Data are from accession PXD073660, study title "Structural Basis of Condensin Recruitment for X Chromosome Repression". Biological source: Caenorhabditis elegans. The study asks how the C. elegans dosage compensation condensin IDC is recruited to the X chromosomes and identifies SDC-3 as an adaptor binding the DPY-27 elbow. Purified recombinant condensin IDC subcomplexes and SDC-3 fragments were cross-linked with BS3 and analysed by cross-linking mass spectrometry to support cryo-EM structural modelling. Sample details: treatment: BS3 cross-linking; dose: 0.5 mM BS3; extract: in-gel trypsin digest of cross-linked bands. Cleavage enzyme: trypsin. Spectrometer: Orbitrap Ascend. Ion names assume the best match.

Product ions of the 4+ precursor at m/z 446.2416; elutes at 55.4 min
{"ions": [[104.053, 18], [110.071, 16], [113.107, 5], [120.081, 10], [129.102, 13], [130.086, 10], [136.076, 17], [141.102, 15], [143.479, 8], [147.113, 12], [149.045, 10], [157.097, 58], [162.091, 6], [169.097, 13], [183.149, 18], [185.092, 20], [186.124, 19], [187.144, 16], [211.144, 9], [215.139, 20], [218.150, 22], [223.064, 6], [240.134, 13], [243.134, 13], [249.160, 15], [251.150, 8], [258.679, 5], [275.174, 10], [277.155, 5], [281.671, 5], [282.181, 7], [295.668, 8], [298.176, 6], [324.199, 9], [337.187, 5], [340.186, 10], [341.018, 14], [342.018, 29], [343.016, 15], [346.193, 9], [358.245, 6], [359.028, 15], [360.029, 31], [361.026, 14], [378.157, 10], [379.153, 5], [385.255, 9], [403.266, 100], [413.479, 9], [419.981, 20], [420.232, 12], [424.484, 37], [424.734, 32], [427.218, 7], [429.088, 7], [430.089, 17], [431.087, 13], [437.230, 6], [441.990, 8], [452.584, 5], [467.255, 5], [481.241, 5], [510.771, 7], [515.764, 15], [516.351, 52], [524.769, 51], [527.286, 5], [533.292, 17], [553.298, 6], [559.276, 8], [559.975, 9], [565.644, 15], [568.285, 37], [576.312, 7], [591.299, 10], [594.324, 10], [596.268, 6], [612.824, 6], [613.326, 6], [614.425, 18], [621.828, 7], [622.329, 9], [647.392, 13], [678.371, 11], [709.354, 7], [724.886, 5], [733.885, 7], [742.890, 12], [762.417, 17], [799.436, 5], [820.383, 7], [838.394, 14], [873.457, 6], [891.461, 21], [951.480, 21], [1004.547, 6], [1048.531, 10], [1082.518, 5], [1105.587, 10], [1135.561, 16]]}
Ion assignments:
m/z 104.05: immonium M
m/z 110.07: immonium H
m/z 129.10: y1-H2O
m/z 130.09: y1-NH3
m/z 147.11: y1
m/z 157.10: a2
m/z 183.15: internal-PL-CO
m/z 185.09: b2
m/z 187.14: internal-TI-CO
m/z 211.14: internal-PL
m/z 215.14: internal-TI
m/z 218.15: y2
m/z 243.13: internal-LE
m/z 251.15: internal-IH
m/z 258.68: y4++
m/z 298.18: b3
m/z 324.20: y5++
m/z 340.19: internal-PLE
m/z 385.26: y3-H2O
m/z 403.27: y3
m/z 424.48: y14++++
m/z 424.73: y14++++ M+1
m/z 427.22: b4
m/z 437.23: y7-H2O++
m/z 441.99: prec-NH3++++
m/z 452.58: y11+++
m/z 481.24: internal-EIHT
m/z 510.77: b9++
m/z 516.35: y4
m/z 533.29: y13+++
m/z 553.30: y9++
m/z 559.28: b10-H2O++
m/z 565.64: y14+++
m/z 568.29: b10++
m/z 612.82: y10-H2O++
m/z 613.33: y10-H2O++ M+1
m/z 621.83: y10++
m/z 622.33: y10++ M+1
m/z 647.39: y5
m/z 678.37: y11++
m/z 733.89: y12-H2O++
m/z 742.89: y12++
m/z 762.42: y6
m/z 799.44: y13++
m/z 873.46: y7-H2O
m/z 891.46: y7
m/z 1004.55: y8
m/z 1105.59: y9
m/z 1135.56: b10
What it could be: {"SPLEIHTIEDMIK[+57.0215]AK": "moderate"}